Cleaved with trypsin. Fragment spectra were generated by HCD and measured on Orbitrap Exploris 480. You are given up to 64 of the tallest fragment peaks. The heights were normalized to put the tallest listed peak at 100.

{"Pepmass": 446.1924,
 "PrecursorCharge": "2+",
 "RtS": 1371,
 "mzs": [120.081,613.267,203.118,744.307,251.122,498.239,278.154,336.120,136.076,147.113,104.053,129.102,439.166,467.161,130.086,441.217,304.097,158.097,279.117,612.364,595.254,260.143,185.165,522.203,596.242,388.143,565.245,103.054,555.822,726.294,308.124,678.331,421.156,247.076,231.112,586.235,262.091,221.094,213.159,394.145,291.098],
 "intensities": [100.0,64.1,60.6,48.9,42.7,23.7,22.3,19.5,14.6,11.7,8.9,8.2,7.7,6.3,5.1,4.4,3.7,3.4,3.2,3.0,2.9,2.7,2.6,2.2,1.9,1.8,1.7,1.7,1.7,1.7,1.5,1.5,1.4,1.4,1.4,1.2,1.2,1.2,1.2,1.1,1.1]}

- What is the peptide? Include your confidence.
  FMDGYMK (99%)

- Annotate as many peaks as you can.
  M immonium at 104.053, F immonium at 120.081, y1-18 at 129.102, y1-17 at 130.086, Y immonium at 136.076, y1 at 147.113, int(GY) at 221.094, int(MD) at 247.076, a2 at 251.122, y2-18 at 260.143, y2 at 278.154, b2 at 279.117, int(MDG) at 304.097, int(DGY) at 336.120, b3 at 394.145, y3 at 441.217, int(MDGY) at 467.161, y4 at 498.239, y5-18 at 595.254, y5-17 at 596.242, y5 at 613.267, y6-18 at 726.294, y6 at 744.307

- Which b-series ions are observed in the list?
  b2 and b3.

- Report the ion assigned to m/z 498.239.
  m/z 498.239 is labelled y4, which refers to the last 4 residues (GYMK), charge 1+.

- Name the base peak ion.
  m/z 120.081 = F immonium; the immonium ion of phenylalanine.

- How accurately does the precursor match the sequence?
  The error is +4.0 ppm, given a calculated m/z of 446.1906.